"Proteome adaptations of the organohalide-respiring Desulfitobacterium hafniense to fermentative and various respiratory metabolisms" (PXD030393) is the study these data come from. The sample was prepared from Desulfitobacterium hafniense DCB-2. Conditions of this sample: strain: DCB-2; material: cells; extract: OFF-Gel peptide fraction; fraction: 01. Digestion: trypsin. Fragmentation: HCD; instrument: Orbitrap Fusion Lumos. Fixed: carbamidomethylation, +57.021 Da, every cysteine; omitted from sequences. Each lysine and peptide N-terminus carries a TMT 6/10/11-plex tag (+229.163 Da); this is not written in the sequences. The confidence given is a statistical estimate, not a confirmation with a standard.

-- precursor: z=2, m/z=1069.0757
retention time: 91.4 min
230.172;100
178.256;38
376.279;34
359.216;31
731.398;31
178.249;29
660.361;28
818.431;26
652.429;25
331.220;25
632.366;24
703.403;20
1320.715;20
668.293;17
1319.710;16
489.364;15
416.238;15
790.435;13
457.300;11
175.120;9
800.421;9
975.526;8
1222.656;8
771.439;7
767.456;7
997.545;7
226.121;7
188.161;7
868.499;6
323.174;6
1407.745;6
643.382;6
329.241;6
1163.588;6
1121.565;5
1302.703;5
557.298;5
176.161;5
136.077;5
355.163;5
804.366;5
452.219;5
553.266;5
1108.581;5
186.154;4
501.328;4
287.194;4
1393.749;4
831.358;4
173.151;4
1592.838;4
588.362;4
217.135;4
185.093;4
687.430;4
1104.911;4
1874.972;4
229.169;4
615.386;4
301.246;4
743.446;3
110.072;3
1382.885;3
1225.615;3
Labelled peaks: 230.172 (intact tag), 376.279 (y1), 359.216 (b1), 731.398 (b5), 660.361 (b4), 818.431 (b6), 652.429 (y3), 331.220 (a1), 632.366 (a4), 703.403 (a5), 1320.715 (y9 M+1), 668.293 (PPQETD internal), 1319.710 (y9), 489.364 (y2), 416.238 (b2), 790.435 (a6), 800.421 (b6-H2O), 1222.656 (y8), 767.456 (y4), 997.545 (y6), 868.499 (y5), 323.174 (PPQ internal), 136.077 (Y immonium), 355.163 (PQE internal), 452.219 (PPQE internal), 553.266 (PPQET internal), 1108.581 (y7-NH3)
Potential peptides:
- EGPFASPPQETDYLK - 99%
Modified residues: only the fixed ones
Formula: C92[13C]8H151N19[15N]2O30
Matched intensity: 68%
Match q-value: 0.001
Residues whose order the peaks leave open: P3-F4, P8-Q9